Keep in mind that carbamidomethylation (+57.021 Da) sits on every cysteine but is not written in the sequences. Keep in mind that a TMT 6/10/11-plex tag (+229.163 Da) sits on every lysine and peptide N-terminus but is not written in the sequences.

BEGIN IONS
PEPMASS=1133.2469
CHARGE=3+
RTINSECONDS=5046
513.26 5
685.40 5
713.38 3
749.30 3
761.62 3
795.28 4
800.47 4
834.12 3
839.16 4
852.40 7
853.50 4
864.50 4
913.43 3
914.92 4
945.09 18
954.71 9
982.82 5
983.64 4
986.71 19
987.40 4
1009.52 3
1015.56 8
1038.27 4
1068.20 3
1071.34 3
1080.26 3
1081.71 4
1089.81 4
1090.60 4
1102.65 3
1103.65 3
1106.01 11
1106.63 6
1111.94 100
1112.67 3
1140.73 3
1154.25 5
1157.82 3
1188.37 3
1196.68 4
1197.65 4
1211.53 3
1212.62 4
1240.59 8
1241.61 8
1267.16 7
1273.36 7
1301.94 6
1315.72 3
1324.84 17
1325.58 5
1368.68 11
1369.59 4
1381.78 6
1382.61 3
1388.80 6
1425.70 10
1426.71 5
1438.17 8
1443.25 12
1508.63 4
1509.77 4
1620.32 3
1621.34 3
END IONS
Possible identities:
1. GPEGPQGPPGHQGPPGPDECEILDIIM(+15.99)K isolated at M+1 - fairly high, 90%
PTMs: oxidation on M27
Chemical formula: C142[13C]8H236N36[15N]2O47S2
Explained intensity: 34%
Backbone bonds with an ion: 11 of 27
Annotation: b3 at 513.26, b6 at 795.28, b7 at 852.40, b7 13C at 853.50, y5 at 864.50, b18^2 at 945.09, y15^2 at 986.71, b19^2 at 1009.52, b21^2 at 1154.25, b11 at 1240.59, b11 13C at 1241.61, b23^2 at 1267.16, y21^2 at 1273.36, b24^2 at 1324.84, b12 at 1368.68, b12 13C at 1369.59, b13 at 1425.70, b13 13C at 1426.71, y10 at 1508.63, y10 13C at 1509.77

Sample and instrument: Sample source (organism): Homo sapiens. The sample: material: formalin-fixed paraffin-embedded tumour tissue; clinical group: soft tissue sarcoma; mixed: 10 sarcoma patient samples plus pooled reference; fraction: high-pH fraction 05. Digestion was done with trypsin. MS/MS on Orbitrap Fusion Lumos, fragmentation by CID. The fragment scans are low resolution (about ±0.5 m/z).